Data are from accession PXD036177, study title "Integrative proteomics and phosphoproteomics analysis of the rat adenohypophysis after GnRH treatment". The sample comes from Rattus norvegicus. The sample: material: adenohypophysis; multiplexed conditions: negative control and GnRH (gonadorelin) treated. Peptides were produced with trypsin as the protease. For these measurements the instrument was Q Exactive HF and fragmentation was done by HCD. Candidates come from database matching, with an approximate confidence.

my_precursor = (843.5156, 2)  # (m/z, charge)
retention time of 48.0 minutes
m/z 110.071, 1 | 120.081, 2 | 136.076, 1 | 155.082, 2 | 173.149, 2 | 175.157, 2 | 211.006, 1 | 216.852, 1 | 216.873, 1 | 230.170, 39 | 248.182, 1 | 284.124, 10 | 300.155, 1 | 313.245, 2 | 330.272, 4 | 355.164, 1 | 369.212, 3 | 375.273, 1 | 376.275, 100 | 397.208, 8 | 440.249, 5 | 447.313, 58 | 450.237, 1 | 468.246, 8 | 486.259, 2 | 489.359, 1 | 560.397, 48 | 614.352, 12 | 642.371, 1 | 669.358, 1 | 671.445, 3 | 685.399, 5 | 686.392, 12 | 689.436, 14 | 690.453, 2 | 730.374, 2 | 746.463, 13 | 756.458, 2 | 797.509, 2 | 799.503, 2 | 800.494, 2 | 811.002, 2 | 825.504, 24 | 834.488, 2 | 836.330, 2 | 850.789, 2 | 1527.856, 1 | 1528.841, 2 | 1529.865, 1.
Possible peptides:
1) [+229.1629]-PSVEQLSNLIK[+229.1629] (prob. 30%)
Observed mass: 1685.017 Da
Interpreted peaks: 230.17 is cleaved tag; 376.28 is y(1)+; 489.36 is y(2)+; 642.37 is b(4)+